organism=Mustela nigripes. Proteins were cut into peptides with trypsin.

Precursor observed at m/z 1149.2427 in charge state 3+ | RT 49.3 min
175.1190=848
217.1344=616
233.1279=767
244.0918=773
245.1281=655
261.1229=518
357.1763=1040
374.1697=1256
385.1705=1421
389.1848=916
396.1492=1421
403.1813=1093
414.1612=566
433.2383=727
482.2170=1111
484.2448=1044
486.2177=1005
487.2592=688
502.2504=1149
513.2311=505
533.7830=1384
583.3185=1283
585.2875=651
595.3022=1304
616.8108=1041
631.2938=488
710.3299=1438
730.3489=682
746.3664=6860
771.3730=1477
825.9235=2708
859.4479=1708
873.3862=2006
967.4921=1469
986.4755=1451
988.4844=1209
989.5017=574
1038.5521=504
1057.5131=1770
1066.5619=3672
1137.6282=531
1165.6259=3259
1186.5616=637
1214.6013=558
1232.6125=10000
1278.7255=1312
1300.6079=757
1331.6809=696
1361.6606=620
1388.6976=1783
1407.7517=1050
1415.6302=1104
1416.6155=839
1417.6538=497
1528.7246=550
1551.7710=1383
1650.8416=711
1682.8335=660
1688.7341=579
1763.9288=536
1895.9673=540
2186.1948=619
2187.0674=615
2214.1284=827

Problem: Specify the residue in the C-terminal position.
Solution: Lysine, symbol K.

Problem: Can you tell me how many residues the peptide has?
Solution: Number of residues: 31.

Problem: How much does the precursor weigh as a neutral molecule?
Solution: A neutral mass of 3444.706 Da follows from (m/z − 1.00728) × 3.

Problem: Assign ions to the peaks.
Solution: 217.1344 internal PF-CO | 244.0918 internal EN | 245.1281 internal PF | 357.1763 internal LEN | 374.1697 internal PFE | 385.1705 internal PSEA | 433.2383 y4 | 484.2448 b9++ | 486.2177 internal LENE | 513.2311 internal PSEAQ | 533.7830 b10++ | 583.3185 b11++ | 616.8108 y11++ | 631.2938 y6-H2O | 746.3664 y7 | 771.3730 b7 | 825.9235 b15++ | 859.4479 y8 | 967.4921 b9 | 988.4844 y9 | 1066.5619 b10 | 1137.6282 a11 | 1165.6259 b11 | 1214.6013 y11-H2O | 1232.6125 y11 | 1278.7255 b12 | 1331.6809 y12 | 1388.6976 y13 | 1407.7517 b13 | 1551.7710 y14 | 1650.8416 b15 | 1763.9288 b16 | 2214.1284 b20

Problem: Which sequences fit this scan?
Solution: SAIRDNNPVVVLENELMYGVPFELPSEAQSK, 0.90

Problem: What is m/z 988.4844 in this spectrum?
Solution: The annotation at m/z 988.4844 is y9, which stands for the last 9 residues (ELPSEAQSK), charge 1+.

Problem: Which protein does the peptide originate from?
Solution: Pyruvate dehydrogenase E1 component subunit beta (PDHB, M3YZN1, Mustela putorius), residues 189 to 219; it is shared, with other genes numbering 1.

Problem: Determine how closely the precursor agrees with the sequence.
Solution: m/z calculated: 1149.2485. Resulting error: -5.0 ppm.